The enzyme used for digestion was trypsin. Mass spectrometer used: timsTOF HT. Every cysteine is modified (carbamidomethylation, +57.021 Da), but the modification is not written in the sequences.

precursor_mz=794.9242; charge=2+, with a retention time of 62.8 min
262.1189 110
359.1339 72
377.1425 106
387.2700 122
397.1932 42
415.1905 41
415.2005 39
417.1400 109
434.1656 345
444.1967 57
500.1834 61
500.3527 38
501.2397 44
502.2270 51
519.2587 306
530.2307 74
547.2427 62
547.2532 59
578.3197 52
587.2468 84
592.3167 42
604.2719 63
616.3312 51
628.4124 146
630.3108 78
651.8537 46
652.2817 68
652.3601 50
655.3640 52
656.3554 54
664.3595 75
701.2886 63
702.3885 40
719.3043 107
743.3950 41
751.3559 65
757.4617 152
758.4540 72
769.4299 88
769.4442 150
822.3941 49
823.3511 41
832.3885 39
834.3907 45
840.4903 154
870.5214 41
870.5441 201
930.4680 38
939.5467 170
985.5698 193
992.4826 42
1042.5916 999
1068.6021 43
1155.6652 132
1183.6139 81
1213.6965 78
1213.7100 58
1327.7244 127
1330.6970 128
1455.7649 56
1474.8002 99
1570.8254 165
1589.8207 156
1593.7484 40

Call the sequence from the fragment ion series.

Given a precursor m/z of 794.9242 and a charge of 2+, the neutral mass equals 1587.834 Da.

With water plus a proton (19.018) as the starting point, the y ladder from the C-terminus reads:
y? 387.2700: +368.2522 = a gap of unknown composition
y? 500.3527: +113.0827 = L/I
y? 628.4124: +128.0597 = Q
y? 757.4617: +129.0493 = E
y? 870.5441: +113.0824 = L/I
y? 985.5698: +115.0257 = D
y? 1042.5916: +57.0218 = G
y? 1155.6652: +113.0736 = L/I
y? 1327.7244: +172.0592 = a gap, perhaps D + G
y? 1474.8002: +147.0758 = F
Between the last y ion and the whole peptide (MH+): 114.04 = N

From a start of one proton (1.007), the b ions read from the N-terminal end:
b2 262.1189: +261.1116 = a gap, perhaps F + N
b3 377.1425: +115.0236 = D
b4 434.1656: +57.0231 = G
b5 547.2532: +113.0876 = L/I
b6 604.2719: +57.0187 = G
b7 719.3043: +115.0324 = D
b8 832.3885: +113.0842 = L/I

These singly charged ions give only part of the sequence: NFDGLGDLEQL[gap 368.2522]. Mass does not tell L from I, so L stands for either.

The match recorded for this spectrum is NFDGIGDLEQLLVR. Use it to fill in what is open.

368.2522 Da is LVR, whose residues add up to 368.254.
Total: 1587.826 Da calculated, 1587.834 Da from the precursor.

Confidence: almost certain
Peak assignments: 262.12 [b2], 359.13 [b3-H2O], 377.14 [b3], 387.27 [y3], 417.14 [b4-NH3], 434.17 [b4], 500.35 [y4], 519.26 [a5], 530.23 [b5-NH3], 547.25 [b5], 587.25 [b6-NH3], 604.27 [b6], 628.41 [y5], 655.36 [y12-H2O++], 664.36 [y12++], 701.29 [b7-H2O], 719.30 [b7], 757.46 [y6], 832.39 [b8], 870.54 [y7], 985.57 [y8], 1042.59 [y9], 1155.67 [y10], 1327.72 [y12], 1474.80 [y13]